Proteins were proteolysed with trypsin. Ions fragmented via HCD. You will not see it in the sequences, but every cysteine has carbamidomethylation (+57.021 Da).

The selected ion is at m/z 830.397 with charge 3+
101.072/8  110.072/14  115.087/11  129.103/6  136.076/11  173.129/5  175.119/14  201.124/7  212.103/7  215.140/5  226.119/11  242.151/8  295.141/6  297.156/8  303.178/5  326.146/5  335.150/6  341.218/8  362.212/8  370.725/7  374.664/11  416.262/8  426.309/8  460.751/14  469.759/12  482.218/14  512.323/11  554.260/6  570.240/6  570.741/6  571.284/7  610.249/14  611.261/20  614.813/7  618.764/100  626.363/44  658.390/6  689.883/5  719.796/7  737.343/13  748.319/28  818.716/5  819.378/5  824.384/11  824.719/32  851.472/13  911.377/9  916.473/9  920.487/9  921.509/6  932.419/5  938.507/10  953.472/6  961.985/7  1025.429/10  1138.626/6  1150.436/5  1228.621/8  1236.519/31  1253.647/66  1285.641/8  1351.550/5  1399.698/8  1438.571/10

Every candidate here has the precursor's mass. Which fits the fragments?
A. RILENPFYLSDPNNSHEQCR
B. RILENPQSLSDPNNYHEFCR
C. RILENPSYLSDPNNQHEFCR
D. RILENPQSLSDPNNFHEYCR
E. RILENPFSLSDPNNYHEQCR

B: RILENPQSLSDPNNYHEFCR. For the b and y ions, the match counts are 6 for A, 23 for B, 10 for C, 19 for D and 6 for E.

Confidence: very strong, 99%
Labelled peaks: 101.07 (Imm-Q), 110.07 (Imm-H), 136.08 (Imm-Y), 173.13 (int(SL-CO)), 175.12 (y1), 201.12 (int(SL)), 212.10 (int(NP)), 226.12 (int(PQ)), 326.15 (int(PNN)), 335.15 (y2), 362.21 (b6²⁺), 374.66 (y5²⁺), 460.75 (b8-H2O²⁺), 469.76 (b8²⁺), 482.22 (y3), 512.32 (b4), 570.24 (y8²⁺), 570.74 (y8²⁺ isotope), 610.25 (y9-NH3²⁺), 611.26 (y4), 618.76 (y9²⁺), 626.36 (b5), 719.80 (y11²⁺), 748.32 (y5), 824.38 (precursor-H2O³⁺), 824.72 (precursor-NH3³⁺), 851.47 (b7), 911.38 (y6), 920.49 (b8-H2O), 932.42 (y15²⁺), 938.51 (b8), 1025.43 (y7), 1138.63 (b10), 1236.52 (y9), 1253.65 (b11), 1351.55 (y10), 1438.57 (y11)